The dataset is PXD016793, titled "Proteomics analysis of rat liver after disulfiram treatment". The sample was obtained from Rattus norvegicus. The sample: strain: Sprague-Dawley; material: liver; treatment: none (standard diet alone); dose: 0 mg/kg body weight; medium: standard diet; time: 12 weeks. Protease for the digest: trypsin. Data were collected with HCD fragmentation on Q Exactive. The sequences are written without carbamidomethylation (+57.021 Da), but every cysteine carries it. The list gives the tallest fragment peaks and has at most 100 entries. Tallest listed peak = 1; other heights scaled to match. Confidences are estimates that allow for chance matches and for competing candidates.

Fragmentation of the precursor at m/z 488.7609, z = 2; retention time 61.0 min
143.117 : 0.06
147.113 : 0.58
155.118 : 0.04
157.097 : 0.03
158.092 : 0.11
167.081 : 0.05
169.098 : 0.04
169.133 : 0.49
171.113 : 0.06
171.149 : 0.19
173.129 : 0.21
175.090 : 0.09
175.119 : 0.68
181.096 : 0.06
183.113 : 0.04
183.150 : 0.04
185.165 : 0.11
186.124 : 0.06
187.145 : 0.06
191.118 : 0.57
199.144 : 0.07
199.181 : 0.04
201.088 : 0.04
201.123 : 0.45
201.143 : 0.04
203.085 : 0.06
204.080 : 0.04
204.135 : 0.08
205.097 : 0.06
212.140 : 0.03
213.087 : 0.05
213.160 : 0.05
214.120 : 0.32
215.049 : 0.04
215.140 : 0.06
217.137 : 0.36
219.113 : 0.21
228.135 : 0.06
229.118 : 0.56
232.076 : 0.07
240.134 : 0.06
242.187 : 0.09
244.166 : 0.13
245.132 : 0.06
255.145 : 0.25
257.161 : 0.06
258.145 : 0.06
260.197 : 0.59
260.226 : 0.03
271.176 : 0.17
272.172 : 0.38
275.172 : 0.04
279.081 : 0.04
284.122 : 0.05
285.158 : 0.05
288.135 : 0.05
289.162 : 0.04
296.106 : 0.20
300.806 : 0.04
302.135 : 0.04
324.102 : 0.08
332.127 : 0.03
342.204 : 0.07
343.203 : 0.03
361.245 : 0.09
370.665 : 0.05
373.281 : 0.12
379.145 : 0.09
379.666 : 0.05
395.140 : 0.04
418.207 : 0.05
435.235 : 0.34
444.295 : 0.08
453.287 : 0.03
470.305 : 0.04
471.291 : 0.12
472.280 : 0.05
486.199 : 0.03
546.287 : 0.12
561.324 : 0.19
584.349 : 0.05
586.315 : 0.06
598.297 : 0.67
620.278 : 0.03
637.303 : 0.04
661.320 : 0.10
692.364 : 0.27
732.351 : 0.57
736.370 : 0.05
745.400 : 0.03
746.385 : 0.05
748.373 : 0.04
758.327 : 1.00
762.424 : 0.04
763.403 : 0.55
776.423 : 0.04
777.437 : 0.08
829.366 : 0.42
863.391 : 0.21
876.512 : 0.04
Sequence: GGVAMAETLK
Match probability: 99%
Modifications: none
Formula: C41H73N11O14S
Share of listed intensity explained: 20%
Bond coverage: 6 of 9
Protein: Ran GTPase-activating protein 1 (Rangap1, A0A0G2K5R3)
Position in protein: 300-309
Neutral mass: 975.507 Da
Peak labels: 260.197 y2, 147.113 y1, 763.403 y7, 214.120 b3, 692.364 y6, 561.324 y5, 242.187 y2-H2O, 361.245 y3, 257.161 a4, 186.124 a3, 285.158 b4, 472.280 y4-H2O, 746.385 y7-NH3, 745.400 y7-H2O
Probably mixed in: FACYYPR [z=2] - 175.119 y1, 219.113 b2, 272.172 y2, 379.145 b3, 435.235 y3, 598.297 y4, 758.327 y5, 829.366 y6